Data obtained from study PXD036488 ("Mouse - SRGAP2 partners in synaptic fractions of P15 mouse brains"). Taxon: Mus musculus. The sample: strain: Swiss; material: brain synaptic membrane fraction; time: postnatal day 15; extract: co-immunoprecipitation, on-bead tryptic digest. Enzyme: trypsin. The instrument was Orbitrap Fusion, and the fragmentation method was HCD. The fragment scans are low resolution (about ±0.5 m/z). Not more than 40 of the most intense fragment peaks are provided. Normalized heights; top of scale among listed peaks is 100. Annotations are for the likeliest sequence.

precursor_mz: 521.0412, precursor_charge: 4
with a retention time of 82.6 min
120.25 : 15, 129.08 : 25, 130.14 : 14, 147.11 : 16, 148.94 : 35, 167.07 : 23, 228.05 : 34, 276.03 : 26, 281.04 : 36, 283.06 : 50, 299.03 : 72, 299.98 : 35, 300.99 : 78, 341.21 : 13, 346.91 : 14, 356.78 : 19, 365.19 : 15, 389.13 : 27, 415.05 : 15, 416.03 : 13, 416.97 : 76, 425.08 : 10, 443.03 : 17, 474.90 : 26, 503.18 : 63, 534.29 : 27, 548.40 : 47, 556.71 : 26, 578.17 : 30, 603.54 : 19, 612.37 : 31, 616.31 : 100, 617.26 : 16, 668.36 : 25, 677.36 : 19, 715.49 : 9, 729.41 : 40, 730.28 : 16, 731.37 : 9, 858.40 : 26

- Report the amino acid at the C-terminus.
  K (lysine).

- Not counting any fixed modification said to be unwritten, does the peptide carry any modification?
  No, none.

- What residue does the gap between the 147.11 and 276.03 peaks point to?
  Peak-to-peak difference 128.92; matches glutamate (E), residue mass 129.04.

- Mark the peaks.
  y(1) +K	147.11
y(2) +E	276.03
y(3) +L	389.13
y(4) +N	503.18
y(5) +L	616.31
y(6) +L	729.41
y(7) +E	858.40
b(2) +LN	228.05
b(5) +HNV	578.17
b(8)^2+ +KEL	474.90
b(9)^2+ +F	548.40
b(10)^2+ +Q	612.37
y(1)-18	129.08
b(3) or y(6)^2+	365.19
y(5) isotope	617.26
y(6) isotope	730.28

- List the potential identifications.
  LNHNVKELFQELLNLEK (0.99)

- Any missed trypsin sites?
  Uncut after K6; total 1.